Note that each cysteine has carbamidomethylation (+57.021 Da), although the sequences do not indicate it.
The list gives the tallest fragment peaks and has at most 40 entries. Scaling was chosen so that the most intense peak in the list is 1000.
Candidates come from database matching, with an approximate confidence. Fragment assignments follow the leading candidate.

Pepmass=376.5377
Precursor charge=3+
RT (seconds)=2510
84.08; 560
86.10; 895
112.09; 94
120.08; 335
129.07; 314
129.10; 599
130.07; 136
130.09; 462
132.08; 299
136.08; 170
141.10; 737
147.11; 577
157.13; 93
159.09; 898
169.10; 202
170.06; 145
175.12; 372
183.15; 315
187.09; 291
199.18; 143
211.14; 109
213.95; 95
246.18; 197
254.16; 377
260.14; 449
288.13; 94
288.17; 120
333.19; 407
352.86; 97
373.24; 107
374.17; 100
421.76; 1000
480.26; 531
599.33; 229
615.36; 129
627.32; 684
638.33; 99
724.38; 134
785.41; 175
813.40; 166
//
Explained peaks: immonium K-NH3 84.08, immonium R-NH3 112.09, immonium F 120.08, y1-H2O 129.10, y1-NH3 130.09, a2 141.10, y1 147.11, immonium W 159.09, b2 169.10, y2 333.19, y8^3 352.86, int PFE 374.17, y7^2 480.26, int PRPFE 627.32, int PPRPFE 724.38, int PRPFEW 813.40
Possible identities: {"APPRPFEWK": 0.90}
Mods: none
Precursor error: -1.0 ppm
Explained intensity: 51%
Cleavages seen: 4 of 8
From protein: Calpain catalytic domain-containing protein (DPMN_099114, A0A9D4LEW5)
Position in protein: 135-143

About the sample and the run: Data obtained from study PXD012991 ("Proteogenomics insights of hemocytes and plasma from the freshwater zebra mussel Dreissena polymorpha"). organism=Dreissena polymorpha. The proteins had been digested by trypsin. Spectra were acquired on Q Exactive.